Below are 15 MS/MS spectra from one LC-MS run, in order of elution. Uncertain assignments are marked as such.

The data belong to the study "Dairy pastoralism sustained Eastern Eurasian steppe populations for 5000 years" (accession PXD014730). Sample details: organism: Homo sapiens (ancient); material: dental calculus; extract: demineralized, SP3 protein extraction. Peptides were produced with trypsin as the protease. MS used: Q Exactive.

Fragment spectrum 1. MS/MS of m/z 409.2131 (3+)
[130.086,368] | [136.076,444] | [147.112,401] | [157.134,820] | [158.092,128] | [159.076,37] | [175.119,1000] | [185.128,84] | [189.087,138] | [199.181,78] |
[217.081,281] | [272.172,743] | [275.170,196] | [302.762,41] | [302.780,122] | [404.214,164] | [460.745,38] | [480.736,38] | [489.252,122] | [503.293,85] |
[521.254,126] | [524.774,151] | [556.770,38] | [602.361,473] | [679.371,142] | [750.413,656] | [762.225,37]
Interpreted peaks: 147.112 y1, 275.170 y3, 404.214 y4, 679.371 y6, 750.413 y7, 521.254 y10^2, 556.770 y11^2, 185.128 b2, 130.086 y1-17, 489.252 y10-64^2, 524.774 y11-64^2, 157.134 a2
Possible peptides:
1. IAGSM[Oxidation]AFKEGAK (firm)

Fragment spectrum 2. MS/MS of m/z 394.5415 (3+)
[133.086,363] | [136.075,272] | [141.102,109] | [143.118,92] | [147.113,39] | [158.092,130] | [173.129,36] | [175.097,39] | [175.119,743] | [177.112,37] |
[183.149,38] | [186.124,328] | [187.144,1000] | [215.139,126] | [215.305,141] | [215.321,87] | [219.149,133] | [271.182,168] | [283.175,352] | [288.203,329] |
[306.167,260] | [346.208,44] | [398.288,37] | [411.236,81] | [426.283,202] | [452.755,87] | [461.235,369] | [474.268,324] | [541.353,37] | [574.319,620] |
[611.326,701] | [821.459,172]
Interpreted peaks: 175.119 y1, 288.203 y2, 474.268 y4, 611.326 y5, 306.167 y5^2, 821.459 y7, 411.236 y7^2, 158.092 y1-17, 186.124 a2
Possible peptides:
1. NVM[Oxidation]PIHGEIR (good)

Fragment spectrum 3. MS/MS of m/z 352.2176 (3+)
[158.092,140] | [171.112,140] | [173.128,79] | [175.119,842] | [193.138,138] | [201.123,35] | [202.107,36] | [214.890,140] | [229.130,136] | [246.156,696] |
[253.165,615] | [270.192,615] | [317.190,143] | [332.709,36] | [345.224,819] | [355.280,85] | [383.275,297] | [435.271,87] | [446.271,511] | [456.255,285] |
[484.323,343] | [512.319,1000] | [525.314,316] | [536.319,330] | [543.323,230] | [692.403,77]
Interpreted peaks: 175.119 y1, 246.156 y2, 345.224 y3, 446.271 y4, 543.323 y5, 270.192 b2, 383.275 b3, 512.319 b4, 158.092 y1-17, 229.130 y2-17, 525.314 y5-18, 253.165 b2-17, 692.403 b6-18, 355.280 a3, 484.323 a4, 171.112 int(VA), 173.128 int(TV-28), 201.123 int(TV)
Possible peptides:
1. LRLEPTVAR (firm)

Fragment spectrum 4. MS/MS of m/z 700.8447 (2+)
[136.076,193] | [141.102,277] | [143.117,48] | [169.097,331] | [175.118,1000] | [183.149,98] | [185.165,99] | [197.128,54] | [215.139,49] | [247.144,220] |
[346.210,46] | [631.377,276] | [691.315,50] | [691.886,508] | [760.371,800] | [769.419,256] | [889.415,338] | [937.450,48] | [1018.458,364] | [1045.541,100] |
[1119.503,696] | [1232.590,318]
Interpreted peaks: 175.118 y1, 760.371 y6, 889.415 y7, 1018.458 y8, 1119.503 y9, 1232.590 y10, 169.097 b2, 141.102 a2, 197.128 int(LT-18), 215.139 int(LT)
Possible peptides:
1. APLTEEPTNWSR (firm)

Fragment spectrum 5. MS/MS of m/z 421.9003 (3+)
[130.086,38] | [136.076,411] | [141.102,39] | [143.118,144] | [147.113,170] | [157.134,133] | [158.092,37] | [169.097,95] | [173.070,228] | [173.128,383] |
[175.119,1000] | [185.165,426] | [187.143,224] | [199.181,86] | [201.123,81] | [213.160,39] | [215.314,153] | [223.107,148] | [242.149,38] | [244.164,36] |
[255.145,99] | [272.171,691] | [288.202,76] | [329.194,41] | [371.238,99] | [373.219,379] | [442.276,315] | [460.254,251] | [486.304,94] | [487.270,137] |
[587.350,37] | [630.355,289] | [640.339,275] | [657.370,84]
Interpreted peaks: 175.119 y1, 272.171 y2, 373.219 y3, 486.304 y4, 657.370 y6, 460.254 b4, 158.092 y1-17, 255.145 y2-17, 640.339 y6-17, 141.102 int(PA-28), 169.097 int(PA), 136.076 Imm-Y
Possible peptides:
1. KYPAFGNLTPR (good)

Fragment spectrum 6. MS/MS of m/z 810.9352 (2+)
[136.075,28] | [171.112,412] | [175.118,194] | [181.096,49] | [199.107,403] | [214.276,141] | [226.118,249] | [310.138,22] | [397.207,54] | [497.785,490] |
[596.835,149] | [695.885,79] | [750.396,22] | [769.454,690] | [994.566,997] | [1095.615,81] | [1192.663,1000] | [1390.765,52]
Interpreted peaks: 175.118 y1, 769.454 y7, 994.566 y9, 497.785 y9^2, 1095.615 y10, 1192.663 y11, 596.835 y11^2, 1390.765 y13, 695.885 y13^2, 310.138 b3-18, 171.112 int(TP-28), 181.096 int(TP-18), 199.107 int(TP), 226.118 int(PQ), 397.207 int(TPTP)
Possible peptides:
1. ETPTPTPQPGEVLVR (good)

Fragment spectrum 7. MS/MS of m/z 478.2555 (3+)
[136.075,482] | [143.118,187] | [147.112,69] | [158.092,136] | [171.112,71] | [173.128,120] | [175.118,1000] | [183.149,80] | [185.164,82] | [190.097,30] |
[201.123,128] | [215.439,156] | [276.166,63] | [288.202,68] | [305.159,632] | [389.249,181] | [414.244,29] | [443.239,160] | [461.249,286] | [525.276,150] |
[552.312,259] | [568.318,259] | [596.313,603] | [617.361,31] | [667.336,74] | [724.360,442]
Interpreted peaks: 175.118 y1, 276.166 y2, 389.249 y3, 552.312 y4, 667.336 y5, 724.360 y6, 525.276 b5, 596.313 b6, 158.092 y1-17, 568.318 a6, 143.118 int(LG-28), 171.112 int(LG), 136.075 Imm-Y
Possible peptides:
1. RPVDGALGDYLTR (firm)

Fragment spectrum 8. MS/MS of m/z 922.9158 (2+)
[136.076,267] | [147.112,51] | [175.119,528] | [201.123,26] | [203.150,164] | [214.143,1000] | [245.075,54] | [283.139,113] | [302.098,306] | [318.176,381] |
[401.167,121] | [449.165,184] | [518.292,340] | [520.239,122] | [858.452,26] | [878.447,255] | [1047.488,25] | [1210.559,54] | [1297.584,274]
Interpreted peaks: 147.112 y1, 318.176 y3, 518.292 y5, 1047.488 y10, 1210.559 y11, 1297.584 y12, 449.165 b4, 302.098 int(DGE), 401.167 int(DGEV), 136.076 Imm-Y
Possible peptides:
1. FDGEVSYDEDGITVNGK (good)

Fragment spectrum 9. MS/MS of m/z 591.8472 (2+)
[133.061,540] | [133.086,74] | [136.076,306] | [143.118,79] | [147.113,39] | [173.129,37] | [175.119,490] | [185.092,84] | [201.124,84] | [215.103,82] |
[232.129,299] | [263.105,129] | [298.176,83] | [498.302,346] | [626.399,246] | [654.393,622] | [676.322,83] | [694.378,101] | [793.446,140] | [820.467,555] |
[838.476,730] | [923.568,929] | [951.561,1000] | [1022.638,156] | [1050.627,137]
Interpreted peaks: no assignments
Possible peptides: none found

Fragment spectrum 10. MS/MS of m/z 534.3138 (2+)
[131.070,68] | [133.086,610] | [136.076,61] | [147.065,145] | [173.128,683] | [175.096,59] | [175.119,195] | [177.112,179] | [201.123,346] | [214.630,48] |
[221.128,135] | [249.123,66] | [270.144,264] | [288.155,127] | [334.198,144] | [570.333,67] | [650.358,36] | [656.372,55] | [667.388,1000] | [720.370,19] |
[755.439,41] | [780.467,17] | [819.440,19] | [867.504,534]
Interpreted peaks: 175.119 y1, 570.333 y5, 667.388 y6, 334.198 y6^2, 780.467 y7, 867.504 y8, 201.123 b2, 288.155 b3, 650.358 y6-17, 270.144 b3-18, 173.128 a2
Possible peptides:
1. TVSLPGPLQR (good)

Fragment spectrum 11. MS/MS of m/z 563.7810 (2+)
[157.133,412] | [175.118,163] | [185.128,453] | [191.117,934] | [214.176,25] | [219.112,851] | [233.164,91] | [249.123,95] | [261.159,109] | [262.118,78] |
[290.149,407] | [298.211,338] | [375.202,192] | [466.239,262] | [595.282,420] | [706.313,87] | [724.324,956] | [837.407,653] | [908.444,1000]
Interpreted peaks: 175.118 y1, 466.239 y4, 595.282 y5, 724.324 y6, 837.407 y7, 908.444 y8, 219.112 b2, 290.149 b3, 706.313 y6-18, 191.117 a2, 157.133 int(AI-28), 185.128 int(AI)
Possible peptides:
1. AFAIEESFGR (firm)

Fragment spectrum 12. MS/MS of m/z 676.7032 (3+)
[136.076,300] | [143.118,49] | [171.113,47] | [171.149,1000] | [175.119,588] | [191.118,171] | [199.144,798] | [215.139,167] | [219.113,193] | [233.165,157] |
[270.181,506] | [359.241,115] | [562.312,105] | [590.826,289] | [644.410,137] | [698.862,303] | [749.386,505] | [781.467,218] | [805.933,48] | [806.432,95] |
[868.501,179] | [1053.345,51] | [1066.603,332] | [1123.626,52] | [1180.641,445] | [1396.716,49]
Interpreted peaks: no assignments
Possible peptides: unidentified

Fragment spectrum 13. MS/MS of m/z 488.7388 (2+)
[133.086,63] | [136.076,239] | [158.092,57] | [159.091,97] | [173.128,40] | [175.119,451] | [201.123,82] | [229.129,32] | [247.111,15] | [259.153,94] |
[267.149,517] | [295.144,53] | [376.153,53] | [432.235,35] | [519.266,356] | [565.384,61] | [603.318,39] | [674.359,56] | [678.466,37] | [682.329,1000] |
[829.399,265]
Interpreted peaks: 175.119 y1, 432.235 y3, 519.266 y4, 682.329 y5, 829.399 y6, 295.144 b2, 158.092 y1-17, 229.129 y2-17, 267.149 a2, 136.076 Imm-Y, 159.091 Imm-W
Possible peptides:
1. FFYSWAR (good)

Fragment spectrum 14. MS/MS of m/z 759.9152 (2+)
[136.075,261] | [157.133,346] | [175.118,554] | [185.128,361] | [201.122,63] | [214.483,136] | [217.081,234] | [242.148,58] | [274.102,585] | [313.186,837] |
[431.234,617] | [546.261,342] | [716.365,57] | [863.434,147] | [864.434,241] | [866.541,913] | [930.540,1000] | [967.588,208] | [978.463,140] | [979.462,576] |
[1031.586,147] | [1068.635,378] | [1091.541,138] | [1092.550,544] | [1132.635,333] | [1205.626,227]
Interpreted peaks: no assignments
Possible peptides: not identified

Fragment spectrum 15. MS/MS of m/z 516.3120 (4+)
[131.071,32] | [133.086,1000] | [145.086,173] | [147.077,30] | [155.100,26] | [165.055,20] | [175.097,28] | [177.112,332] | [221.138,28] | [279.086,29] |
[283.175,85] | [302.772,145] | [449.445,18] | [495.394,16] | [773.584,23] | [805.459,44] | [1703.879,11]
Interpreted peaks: no assignments
Possible peptides: no confident match